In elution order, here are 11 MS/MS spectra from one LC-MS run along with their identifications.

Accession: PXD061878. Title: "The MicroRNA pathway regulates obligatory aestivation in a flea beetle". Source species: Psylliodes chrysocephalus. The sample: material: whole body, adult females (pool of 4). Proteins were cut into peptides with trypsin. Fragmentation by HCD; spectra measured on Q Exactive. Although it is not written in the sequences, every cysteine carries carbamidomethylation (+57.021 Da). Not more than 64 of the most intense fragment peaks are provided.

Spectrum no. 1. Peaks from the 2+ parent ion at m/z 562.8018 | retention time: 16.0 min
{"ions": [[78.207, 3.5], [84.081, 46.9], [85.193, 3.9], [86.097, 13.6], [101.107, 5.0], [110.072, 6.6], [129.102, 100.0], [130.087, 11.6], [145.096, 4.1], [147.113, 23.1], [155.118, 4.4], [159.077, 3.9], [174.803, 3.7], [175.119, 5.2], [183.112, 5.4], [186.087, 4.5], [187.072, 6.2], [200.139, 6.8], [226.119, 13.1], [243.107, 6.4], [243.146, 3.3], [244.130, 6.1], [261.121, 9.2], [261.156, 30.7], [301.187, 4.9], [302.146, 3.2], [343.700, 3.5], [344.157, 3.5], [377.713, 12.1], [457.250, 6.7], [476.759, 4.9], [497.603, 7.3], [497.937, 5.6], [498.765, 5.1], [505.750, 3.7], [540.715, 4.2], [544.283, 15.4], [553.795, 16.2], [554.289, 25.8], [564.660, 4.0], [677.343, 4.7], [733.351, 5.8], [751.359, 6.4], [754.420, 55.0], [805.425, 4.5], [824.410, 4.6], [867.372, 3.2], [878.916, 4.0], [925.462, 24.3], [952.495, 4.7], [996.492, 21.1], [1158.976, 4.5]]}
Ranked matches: {"KATFDSTINK": 0.99}
Peak labels:
84.081 imm K-NH3
86.097 imm L/I
101.107 a1
129.102 y1-H2O
130.087 y1-NH3
147.113 y1
183.112 b2-NH3
200.139 b2
243.146 y2-H2O
244.130 y2-NH3
261.156 y2
301.187 b3
553.795 p-H2O++
554.289 p-NH3++
677.343 y6
733.351 b7-H2O
751.359 b7
824.410 y7
925.462 y8
996.492 y9

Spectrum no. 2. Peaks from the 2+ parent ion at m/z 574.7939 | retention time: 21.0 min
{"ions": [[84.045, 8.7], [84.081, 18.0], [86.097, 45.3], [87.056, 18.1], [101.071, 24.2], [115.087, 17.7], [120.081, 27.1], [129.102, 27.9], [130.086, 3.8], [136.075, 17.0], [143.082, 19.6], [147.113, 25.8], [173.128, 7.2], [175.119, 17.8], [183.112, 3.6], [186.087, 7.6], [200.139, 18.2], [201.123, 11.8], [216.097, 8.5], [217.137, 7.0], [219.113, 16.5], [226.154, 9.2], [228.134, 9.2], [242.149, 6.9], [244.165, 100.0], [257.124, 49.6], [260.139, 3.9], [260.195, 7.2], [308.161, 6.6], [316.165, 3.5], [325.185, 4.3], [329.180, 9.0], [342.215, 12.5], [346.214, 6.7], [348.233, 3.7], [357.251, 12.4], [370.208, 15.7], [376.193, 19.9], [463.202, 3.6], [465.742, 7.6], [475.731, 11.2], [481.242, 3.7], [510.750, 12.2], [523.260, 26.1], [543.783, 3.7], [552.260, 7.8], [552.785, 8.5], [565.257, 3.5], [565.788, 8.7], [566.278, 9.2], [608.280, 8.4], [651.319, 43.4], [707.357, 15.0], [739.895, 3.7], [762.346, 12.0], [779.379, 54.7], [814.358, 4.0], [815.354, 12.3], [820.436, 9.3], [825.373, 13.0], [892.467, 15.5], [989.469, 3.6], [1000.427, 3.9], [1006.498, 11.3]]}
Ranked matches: {"AANLQQFSNR": 0.99}
Peak labels:
84.045 imm Q-NH3
86.097 imm L/I
87.056 imm N
101.071 imm Q
115.087 a2
120.081 imm F
143.082 b2
175.119 y1
186.087 internal AN
200.139 internal NL-CO
228.134 internal NL
242.149 internal LQ
257.124 b3
342.215 a4
370.208 b4
376.193 y3
481.242 b5-NH3
523.260 y4
565.788 p-H2O++
566.278 p-NH3++
651.319 y5
762.346 y6-NH3
779.379 y6
892.467 y7
989.469 y8-NH3
1006.498 y8

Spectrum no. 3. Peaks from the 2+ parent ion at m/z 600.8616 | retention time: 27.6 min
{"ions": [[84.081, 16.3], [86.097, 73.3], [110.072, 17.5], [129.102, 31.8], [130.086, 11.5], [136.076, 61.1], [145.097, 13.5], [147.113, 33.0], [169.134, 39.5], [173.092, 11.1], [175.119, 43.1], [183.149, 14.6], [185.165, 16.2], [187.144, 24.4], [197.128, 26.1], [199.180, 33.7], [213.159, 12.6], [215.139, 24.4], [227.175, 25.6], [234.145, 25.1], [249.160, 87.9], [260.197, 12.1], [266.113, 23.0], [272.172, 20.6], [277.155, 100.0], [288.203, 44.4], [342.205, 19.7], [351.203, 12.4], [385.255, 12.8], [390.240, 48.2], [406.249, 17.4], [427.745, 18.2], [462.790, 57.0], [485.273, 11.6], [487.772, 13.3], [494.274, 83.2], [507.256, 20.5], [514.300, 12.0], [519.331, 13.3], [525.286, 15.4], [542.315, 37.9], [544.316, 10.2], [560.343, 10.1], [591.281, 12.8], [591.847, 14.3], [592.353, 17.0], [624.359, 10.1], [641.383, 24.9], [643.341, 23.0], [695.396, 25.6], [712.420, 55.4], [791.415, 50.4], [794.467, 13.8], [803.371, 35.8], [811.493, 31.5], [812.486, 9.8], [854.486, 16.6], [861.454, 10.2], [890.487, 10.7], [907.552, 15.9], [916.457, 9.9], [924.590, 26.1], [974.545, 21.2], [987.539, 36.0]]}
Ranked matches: {"YILVAVGGRPR": 0.99}
Peak labels:
86.097 imm L/I
136.076 imm Y
175.119 y1
185.165 internal LV-CO
199.180 internal IL-CO
213.159 internal LV
227.175 internal IL
249.160 a2
272.172 y2
277.155 b2
390.240 b3
406.249 y8++
462.790 y9++
519.331 y10++
525.286 y5-NH3
542.315 y5
560.343 b5
592.353 p-NH3++
624.359 y6-NH3
641.383 y6
695.396 y7-NH3
712.420 y7
794.467 y8-NH3
811.493 y8
907.552 y9-NH3

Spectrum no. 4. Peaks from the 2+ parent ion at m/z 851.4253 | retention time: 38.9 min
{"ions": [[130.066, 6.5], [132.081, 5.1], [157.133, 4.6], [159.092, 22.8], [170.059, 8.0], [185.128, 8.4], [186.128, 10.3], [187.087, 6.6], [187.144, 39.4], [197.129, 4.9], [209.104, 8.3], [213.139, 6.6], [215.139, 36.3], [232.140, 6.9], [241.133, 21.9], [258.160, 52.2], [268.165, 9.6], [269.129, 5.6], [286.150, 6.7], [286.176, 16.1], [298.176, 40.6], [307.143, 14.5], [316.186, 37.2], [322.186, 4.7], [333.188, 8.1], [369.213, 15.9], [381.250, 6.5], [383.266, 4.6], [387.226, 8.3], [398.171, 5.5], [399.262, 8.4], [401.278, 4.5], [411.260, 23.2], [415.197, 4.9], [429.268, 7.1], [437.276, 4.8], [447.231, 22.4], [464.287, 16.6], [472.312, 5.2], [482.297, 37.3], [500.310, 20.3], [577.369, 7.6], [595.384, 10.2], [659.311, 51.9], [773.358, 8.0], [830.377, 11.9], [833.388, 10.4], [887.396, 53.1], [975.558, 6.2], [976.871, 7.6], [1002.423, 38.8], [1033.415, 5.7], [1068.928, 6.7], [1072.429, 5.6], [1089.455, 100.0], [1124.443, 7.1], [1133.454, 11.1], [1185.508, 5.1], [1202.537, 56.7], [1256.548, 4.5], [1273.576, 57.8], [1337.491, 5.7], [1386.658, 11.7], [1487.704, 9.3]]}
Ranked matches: {"TLTIALSDGGNPDNTGR": 0.99}
Peak labels:
157.133 internal IA-CO
185.128 internal IA
187.144 a2
197.129 b2-H2O
215.139 b2
232.140 y2
268.165 internal TIA-H2O
286.176 internal TIA
298.176 b3-H2O
316.186 b3
333.188 y3
399.262 internal LTIA
401.278 a4
411.260 b4-H2O
429.268 b4
447.231 y4
472.312 a5
482.297 b5-H2O
500.310 b5
595.384 b6-H2O
659.311 y6
773.358 y7
830.377 y8
887.396 y9
1002.423 y10
1072.429 y11-NH3
1089.455 y11
1185.508 y12-NH3
1202.537 y12
1256.548 y13-NH3
1273.576 y13
1386.658 y14
1487.704 y15

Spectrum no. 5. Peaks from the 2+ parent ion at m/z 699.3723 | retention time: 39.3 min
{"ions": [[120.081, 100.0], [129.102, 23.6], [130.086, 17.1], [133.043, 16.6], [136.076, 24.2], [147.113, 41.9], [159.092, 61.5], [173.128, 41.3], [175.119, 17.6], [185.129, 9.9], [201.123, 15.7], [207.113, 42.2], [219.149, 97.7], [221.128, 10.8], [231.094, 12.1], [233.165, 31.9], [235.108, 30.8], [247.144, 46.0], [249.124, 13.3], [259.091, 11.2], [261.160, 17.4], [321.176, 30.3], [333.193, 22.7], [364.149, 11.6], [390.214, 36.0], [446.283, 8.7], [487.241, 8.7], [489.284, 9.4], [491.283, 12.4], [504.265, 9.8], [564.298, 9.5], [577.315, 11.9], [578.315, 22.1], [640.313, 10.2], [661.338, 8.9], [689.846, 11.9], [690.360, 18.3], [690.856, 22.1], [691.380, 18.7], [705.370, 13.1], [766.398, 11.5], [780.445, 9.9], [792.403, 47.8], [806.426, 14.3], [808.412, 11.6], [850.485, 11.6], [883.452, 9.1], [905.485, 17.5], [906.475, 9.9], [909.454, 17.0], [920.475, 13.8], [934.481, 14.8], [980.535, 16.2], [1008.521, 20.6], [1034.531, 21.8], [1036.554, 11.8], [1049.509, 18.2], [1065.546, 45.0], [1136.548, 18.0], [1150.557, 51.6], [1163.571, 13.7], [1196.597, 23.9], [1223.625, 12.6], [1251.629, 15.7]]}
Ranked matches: {"RFNTAAFTVGWK": 0.99}
Peak labels:
120.081 imm F
129.102 y1-H2O
130.086 y1-NH3
147.113 y1
159.092 imm W
333.193 y2
390.214 y3
489.284 y4
661.338 b6
690.360 p-H2O++
690.856 p-NH3++
808.412 b7
909.454 b8
980.535 y9
1008.521 b9
1065.546 b10
1223.625 y11-H2O
1251.629 b11

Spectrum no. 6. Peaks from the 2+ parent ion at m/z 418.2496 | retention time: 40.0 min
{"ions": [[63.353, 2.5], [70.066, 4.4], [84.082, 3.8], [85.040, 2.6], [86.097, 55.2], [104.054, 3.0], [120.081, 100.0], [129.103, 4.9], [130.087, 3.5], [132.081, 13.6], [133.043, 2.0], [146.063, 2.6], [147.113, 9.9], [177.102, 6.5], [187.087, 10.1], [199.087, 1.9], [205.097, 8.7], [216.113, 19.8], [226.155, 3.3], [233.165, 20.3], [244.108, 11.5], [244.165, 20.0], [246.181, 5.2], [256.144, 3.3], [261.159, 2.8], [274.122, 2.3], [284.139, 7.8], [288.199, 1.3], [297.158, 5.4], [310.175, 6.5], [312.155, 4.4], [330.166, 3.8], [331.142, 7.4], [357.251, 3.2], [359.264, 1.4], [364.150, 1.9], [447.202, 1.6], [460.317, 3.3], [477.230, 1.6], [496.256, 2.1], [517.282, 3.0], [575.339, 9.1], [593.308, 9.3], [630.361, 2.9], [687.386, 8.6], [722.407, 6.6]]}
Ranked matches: {"LFDTLVK": 0.99}
Peak labels:
84.082 imm K-NH3
86.097 imm L/I
120.081 imm F
129.103 y1-H2O
130.087 y1-NH3
147.113 y1
233.165 a2
246.181 y2
261.159 b2
312.155 internal DTL-H2O
330.166 internal DTL
359.264 y3
364.150 internal FDT
460.317 y4
477.230 b4
575.339 y5
722.407 y6

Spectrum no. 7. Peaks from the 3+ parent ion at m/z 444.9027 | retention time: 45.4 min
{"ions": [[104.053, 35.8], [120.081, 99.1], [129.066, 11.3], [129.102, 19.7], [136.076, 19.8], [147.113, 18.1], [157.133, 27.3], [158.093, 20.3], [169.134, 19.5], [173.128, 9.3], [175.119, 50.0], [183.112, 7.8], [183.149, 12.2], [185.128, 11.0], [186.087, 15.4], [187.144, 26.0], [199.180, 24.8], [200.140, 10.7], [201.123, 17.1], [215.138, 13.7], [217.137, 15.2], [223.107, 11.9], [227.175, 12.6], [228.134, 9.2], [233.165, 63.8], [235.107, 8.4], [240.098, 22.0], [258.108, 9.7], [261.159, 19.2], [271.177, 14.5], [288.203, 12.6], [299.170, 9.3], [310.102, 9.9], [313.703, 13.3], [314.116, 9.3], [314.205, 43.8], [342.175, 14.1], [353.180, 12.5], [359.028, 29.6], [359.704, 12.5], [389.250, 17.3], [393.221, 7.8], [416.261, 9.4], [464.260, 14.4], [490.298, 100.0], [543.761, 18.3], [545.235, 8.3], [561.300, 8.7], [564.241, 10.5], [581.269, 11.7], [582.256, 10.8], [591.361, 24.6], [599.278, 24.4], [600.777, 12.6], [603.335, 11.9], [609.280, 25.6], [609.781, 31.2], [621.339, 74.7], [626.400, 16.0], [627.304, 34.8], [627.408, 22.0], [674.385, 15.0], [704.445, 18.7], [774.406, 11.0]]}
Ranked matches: {"EQLNNLMTTLR": 0.99}
Peak labels:
104.053 imm M
158.093 y1-NH3
175.119 y1
240.098 b2-H2O
258.108 b2
271.177 y2-NH3
288.203 y2
342.175 internal LNN
353.180 b3-H2O
389.250 y3
490.298 y4
581.269 b5-H2O
582.256 b5-NH3
599.278 b5
621.339 y5

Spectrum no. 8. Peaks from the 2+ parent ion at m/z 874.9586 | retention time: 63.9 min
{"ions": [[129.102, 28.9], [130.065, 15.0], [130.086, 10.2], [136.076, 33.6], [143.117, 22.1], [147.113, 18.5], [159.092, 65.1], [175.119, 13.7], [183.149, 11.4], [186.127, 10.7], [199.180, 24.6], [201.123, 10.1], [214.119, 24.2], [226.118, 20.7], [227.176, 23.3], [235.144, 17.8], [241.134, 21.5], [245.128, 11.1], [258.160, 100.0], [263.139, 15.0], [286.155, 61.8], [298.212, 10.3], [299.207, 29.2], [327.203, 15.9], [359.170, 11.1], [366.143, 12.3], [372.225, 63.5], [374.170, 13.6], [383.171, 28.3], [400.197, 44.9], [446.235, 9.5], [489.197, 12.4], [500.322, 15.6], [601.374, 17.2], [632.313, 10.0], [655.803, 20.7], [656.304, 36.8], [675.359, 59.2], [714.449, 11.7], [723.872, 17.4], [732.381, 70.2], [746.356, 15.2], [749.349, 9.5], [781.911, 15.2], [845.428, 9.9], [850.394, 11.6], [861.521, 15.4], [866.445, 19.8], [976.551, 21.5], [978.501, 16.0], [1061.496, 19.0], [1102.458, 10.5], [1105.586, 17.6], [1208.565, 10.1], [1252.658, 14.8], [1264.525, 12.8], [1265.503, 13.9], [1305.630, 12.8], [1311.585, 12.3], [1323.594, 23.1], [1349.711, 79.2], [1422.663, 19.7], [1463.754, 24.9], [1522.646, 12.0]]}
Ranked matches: {"WVNPFEDFLTKPQK": 0.99}
Peak labels:
129.102 y1-H2O
130.086 y1-NH3
147.113 y1
159.092 imm W
226.118 internal PQ
245.128 internal PF
258.160 a2
286.155 b2
359.170 internal NPF
372.225 y3
374.170 internal PFE
383.171 b3-NH3
400.197 b3
489.197 internal PFED
500.322 y4
601.374 y5
675.359 y11++
714.449 y6
723.872 y12-NH3++
732.381 y12++
749.349 internal PFEDFL
781.911 y13++
861.521 y7
866.445 p-NH3++
976.551 y8
1105.586 y9
1252.658 y10
1349.711 y11
1463.754 y12
Probably co-isolated: GVGIVDFSEVNWNNAK, charge 2, m/z 874.94; its peaks: b3 214.119, b4 327.203, y4 446.235, y5 632.313, y6 746.356, y7 845.428, y9 1061.496, y10 1208.565, y11 1323.594, y12 1422.663

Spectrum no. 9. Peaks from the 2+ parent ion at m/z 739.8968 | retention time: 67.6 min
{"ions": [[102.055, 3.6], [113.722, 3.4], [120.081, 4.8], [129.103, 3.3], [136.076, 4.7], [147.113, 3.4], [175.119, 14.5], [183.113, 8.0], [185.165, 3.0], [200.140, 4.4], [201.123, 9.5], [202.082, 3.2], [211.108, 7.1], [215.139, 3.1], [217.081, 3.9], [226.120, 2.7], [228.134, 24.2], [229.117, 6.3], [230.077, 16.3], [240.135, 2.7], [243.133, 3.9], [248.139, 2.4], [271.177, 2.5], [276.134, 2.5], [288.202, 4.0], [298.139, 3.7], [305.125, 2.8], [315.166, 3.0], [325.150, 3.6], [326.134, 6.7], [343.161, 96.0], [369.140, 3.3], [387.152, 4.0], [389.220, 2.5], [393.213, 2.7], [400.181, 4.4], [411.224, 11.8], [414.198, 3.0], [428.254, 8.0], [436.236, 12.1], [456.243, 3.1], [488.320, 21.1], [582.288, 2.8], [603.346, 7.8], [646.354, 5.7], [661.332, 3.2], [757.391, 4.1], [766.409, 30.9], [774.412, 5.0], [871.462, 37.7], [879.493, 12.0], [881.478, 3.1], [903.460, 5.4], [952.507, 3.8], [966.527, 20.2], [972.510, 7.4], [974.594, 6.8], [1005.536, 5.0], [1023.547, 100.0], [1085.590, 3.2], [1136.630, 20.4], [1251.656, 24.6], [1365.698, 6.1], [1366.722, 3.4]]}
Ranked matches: {"NDIALAYLETSLR": 0.98}
Peak labels:
102.055 imm E
136.076 imm Y
175.119 y1
202.082 a2
230.077 b2
271.177 y2-NH3
288.202 y2
315.166 a3
325.150 b3-H2O
326.134 b3-NH3
343.161 b3
414.198 b4
881.478 y7
952.507 y8
1136.630 y10
Probably co-isolated: QFLSGQLEVELTPQGTLAER, charge 3, m/z 739.39; its peaks: b2 276.134, b3 389.220, y6 646.354, b6 661.332, b7 774.412, y8 871.462, b8 903.460, y9 972.510, y10 1085.590

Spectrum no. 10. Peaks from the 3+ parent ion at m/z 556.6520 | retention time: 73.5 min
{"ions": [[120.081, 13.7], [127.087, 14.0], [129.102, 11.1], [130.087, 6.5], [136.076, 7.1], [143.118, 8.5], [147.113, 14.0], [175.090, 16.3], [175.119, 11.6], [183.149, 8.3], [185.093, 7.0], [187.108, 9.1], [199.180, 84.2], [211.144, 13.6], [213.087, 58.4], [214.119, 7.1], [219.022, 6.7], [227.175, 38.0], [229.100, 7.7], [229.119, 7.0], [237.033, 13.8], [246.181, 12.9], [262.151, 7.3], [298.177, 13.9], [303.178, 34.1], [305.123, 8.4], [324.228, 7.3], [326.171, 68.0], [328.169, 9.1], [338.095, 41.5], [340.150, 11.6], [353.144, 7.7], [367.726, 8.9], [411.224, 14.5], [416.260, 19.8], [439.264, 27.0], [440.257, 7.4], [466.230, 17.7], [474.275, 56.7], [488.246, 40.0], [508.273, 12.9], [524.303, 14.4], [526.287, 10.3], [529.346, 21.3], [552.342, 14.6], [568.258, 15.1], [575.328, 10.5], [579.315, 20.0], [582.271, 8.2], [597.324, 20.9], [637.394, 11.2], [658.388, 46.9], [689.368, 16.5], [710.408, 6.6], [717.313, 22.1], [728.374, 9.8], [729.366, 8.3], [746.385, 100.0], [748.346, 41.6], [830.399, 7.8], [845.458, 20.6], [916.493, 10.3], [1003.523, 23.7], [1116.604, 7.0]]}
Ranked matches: {"ILPDILSAVGNTPMVK": 0.99}
Peak labels:
129.102 y1-H2O
130.087 y1-NH3
147.113 y1
199.180 a2
227.175 b2
246.181 y2
324.228 b3
326.171 internal LPD
328.169 internal PMV
474.275 y4
526.287 internal PDILS
552.342 b5
575.328 y5
597.324 internal PDILSA
689.368 y6
728.374 y7-H2O
729.366 y7-NH3
746.385 y7
845.458 y8
916.493 y9
1003.523 y10
1116.604 y11

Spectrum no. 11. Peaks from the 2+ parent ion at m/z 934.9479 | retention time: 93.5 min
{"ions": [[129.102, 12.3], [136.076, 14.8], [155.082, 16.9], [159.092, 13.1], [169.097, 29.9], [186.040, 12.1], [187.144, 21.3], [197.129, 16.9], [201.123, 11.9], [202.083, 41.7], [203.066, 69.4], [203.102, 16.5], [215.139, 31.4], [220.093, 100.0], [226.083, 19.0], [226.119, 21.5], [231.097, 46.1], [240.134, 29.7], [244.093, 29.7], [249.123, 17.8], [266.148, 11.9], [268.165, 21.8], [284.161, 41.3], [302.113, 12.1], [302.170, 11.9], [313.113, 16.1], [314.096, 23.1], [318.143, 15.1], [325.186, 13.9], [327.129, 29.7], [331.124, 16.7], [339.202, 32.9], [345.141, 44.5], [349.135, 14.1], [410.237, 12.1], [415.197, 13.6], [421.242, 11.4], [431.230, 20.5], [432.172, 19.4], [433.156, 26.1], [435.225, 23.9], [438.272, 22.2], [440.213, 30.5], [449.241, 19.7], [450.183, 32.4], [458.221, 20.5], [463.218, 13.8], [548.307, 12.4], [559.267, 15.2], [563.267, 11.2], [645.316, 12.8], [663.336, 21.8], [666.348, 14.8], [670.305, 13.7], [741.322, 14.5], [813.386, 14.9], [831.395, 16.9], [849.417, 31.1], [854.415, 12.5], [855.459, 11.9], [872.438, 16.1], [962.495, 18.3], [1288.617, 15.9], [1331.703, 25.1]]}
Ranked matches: {"LSTFVDWIDQTITENS": 0.99}
Peak labels:
159.092 imm W
187.144 internal TI-CO
197.129 internal TI-H2O
201.123 b2
202.083 y2-H2O
203.066 y2-NH3
203.102 internal TE-CO
215.139 internal TI
220.093 y2
231.097 internal TE
244.093 internal DQ
249.123 internal TF
284.161 b3-H2O
302.113 internal DW
302.170 b3
327.129 internal DQT-H2O
331.124 y3-H2O
345.141 internal DQT
349.135 y3
415.197 internal DWI
421.242 a4
431.230 b4-H2O
432.172 y4-H2O
433.156 y4-NH3
435.225 internal STFV
449.241 b4
450.183 y4
458.221 internal IDQT
463.218 internal TFVD
548.307 b5
563.267 y5
645.316 b6-H2O
663.336 b6
831.395 b7-H2O
849.417 b7
962.495 b8
1288.617 b11-H2O